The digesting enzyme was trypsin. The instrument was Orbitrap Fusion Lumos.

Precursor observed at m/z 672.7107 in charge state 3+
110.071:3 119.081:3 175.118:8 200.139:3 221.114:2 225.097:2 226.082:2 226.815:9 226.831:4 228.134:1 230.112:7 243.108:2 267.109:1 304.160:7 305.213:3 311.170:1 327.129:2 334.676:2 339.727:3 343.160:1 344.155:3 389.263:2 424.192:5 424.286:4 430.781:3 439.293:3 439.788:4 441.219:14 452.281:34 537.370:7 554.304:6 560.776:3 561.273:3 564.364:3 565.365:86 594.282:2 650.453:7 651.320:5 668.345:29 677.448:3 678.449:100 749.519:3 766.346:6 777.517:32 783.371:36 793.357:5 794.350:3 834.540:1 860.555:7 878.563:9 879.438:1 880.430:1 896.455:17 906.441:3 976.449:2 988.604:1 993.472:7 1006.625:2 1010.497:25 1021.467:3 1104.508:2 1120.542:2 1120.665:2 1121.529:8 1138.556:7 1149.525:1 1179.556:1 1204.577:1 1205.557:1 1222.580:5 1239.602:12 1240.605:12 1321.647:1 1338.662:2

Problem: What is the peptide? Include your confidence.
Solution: [TMTpro]-FLLVTQNIDNLHER - 0.99

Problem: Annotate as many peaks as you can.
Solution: {"b3": 678.45, "b2": 565.37, "y6": 783.37, "b1": 452.28, "b4": 777.52, "y5": 668.35, "y8": 1010.50, "y7": 896.46, "y3": 441.22, "y10+i": 1240.61, "y10": 1239.60, "b5": 878.56, "y1": 175.12, "y9-NH3": 1121.53, "y9": 1138.56, "a3": 650.45, "y2": 304.16, "y8-NH3": 993.47, "int TQ": 230.11, "b5-H2O": 860.56, "a2": 537.37, "y6-NH3": 766.35, "y4": 554.30, "y3-NH3": 424.19, "y5-NH3": 651.32, "y10-NH3": 1222.58, "a1": 424.29, "imm. H": 110.07, "a4": 749.52, "y9-NH3^2": 561.27, "int TQN": 344.16, "whole tag": 305.21, "y9-H2O^2": 560.78, "int NI-CO": 200.14, "int QN": 243.11, "y5^2": 334.68, "b7": 1120.67, "b6": 1006.63, "y11": 1338.66, "y9-H2O": 1120.54, "y3^2": 221.11, "int HE": 267.11, "int NI": 228.13, "y11-NH3": 1321.65, "int NID": 343.16, "b6-H2O": 988.60}

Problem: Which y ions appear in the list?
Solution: y1, y2, y3, y4, y5, y6, y7, y8, y9, y10 and y11.